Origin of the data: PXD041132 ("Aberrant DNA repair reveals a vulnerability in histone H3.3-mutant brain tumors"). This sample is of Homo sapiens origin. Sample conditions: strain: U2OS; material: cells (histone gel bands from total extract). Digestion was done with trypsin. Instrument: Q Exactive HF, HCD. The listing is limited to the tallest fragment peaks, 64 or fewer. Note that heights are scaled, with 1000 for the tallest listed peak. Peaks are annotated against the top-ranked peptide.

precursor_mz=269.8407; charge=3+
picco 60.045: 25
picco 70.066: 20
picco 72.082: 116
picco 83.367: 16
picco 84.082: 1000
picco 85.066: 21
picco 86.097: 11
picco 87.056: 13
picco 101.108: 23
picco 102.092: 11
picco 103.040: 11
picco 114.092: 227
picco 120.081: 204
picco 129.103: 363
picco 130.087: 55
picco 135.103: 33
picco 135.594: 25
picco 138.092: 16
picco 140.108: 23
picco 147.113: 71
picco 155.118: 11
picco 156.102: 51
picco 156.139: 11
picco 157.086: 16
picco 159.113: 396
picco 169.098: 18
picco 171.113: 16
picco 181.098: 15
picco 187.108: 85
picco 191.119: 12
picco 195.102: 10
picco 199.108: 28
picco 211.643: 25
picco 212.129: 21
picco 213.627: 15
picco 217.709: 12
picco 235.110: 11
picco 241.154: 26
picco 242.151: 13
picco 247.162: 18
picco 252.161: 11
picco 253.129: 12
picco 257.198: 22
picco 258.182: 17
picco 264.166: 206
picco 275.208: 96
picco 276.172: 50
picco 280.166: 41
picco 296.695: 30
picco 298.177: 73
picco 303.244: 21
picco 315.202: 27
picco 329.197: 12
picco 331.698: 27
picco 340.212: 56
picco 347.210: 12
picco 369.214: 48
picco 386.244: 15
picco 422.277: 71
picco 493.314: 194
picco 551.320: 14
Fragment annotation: 147.113 is y1, 275.208 is y2, 422.277 is y3, 211.643 is y3^2, 493.314 is y4, 247.162 is y4^2, 296.695 is y5^2, 340.212 is y6^2, 315.202 is b3, 386.244 is b4, 129.103 is y1-18, 130.087 is y1-17, 257.198 is y2-18, 258.182 is y2-17, 331.698 is y6-17^2, 199.108 is b2-17, 298.177 is b3-17, 369.214 is b4-17, 101.108 is a1, 264.166 is prec-17^3, 347.210 is internal-AFK, 60.045 is S immonium, 72.082 is V immonium, 84.082 is K-17 immonium, 120.081 is F immonium
Sequence: KSVAFKK, probability 99%
Modifications: none
Formula: C38H66N10O9
Theoretical neutral mass: 806.5014 Da
Matched intensity: 68%
Cleavages seen: 6 of 6
Species: Homo sapiens
Measured neutral mass: 806.500 Da
Order not fixed by the main ion series: none